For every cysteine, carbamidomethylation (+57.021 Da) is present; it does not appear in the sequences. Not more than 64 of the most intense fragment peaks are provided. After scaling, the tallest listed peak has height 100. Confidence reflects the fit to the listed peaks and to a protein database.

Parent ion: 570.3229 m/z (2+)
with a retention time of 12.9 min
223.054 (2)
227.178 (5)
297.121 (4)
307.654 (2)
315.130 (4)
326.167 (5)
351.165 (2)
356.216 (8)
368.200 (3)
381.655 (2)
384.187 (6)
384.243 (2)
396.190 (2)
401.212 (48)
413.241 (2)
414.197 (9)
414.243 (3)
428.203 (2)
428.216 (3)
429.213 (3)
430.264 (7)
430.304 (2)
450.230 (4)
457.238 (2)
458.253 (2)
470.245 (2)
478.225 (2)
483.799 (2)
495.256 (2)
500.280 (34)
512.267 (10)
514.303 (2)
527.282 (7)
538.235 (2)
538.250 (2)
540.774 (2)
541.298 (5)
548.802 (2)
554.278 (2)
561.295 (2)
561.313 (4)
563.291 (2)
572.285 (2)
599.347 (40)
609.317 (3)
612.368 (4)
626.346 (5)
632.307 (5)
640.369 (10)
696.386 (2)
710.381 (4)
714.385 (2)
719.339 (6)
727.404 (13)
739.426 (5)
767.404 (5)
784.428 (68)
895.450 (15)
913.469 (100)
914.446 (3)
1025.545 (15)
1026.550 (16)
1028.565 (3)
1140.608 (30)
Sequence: LIEGQVVPER, probability 99%
Molecular formula: C50H86N14O16
Calculated mass: 1138.6346 Da
Error: -3.0 ppm
Source protein: Uncharacterized protein (Amuc_1828, B2UN35)
Location: 100-109
Protein's organism: Akkermansia muciniphila
Measured neutral mass: 1138.631 Da
Order not fixed by the main ion series: P8-R10
What each peak is: b2 227.178, int. EGQ 315.130, int. VPE 326.167, b3 356.216, y3-NH3 384.187, y3 401.212, b4 413.241, int. EGQV 414.197, y8++ 457.238, y4 500.280, b5 541.298, precursor-H2O++ 561.313, y5 599.347, a6 612.368, b6 640.369, y6-NH3 710.381, y6 727.404, b7 739.426, y7-NH3 767.404, y7 784.428, y8-H2O 895.450, y8 913.469, y9 1026.550

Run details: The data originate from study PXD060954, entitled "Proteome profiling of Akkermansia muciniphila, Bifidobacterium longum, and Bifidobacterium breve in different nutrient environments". Sample from Akkermansia muciniphila ATCC BAA-835. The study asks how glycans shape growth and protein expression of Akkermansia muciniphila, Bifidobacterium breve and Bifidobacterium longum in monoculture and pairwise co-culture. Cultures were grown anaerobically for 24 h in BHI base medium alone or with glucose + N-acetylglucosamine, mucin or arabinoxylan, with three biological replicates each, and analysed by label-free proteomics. Sample conditions: strain: ATCC BAA-835; treatment: monoculture; medium: BHI base medium; material: cell pellet; time: 24 h. Proteolysis: trypsin. MS instrument: timsTOF Pro.